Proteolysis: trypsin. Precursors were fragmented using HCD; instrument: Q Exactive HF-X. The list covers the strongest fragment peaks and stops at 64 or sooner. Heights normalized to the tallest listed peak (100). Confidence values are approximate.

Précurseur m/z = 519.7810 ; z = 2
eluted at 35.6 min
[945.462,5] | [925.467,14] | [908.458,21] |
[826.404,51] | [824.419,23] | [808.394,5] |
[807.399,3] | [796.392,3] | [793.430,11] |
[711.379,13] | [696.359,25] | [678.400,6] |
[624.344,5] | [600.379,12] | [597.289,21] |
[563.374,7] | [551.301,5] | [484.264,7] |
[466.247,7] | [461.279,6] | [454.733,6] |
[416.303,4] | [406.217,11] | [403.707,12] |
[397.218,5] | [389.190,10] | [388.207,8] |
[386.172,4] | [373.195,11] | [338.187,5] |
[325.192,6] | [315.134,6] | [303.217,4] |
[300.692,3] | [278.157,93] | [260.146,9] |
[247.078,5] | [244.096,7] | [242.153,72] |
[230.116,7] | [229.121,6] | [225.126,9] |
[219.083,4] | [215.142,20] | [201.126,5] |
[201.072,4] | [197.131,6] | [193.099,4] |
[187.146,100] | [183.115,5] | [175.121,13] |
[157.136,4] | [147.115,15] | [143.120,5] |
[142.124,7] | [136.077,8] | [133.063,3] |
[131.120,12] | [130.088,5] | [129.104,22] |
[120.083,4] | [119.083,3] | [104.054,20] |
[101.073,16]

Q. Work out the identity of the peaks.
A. imm Q = 101.073, imm M = 104.054, imm Y = 136.077, y1 = 175.121, a2 = 187.146, b2-H2O = 197.131, b2 = 215.142, b3-H2O = 325.192, y2 = 338.187, y3 = 466.247, y4 = 597.289, y5 = 696.359, y6-NH3 = 807.399, y6 = 824.419, y7 = 925.467

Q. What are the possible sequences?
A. ITQVMQYR (almost certain, 99%)
Likely co-fragmented peptide: MDDDFIKR, charge 2, m/z 520.25; its peaks: b2 = 247.078, y2 = 303.217, y3 = 416.303, y4 = 563.374, y5 = 678.400, y6 = 793.430, y7 = 908.458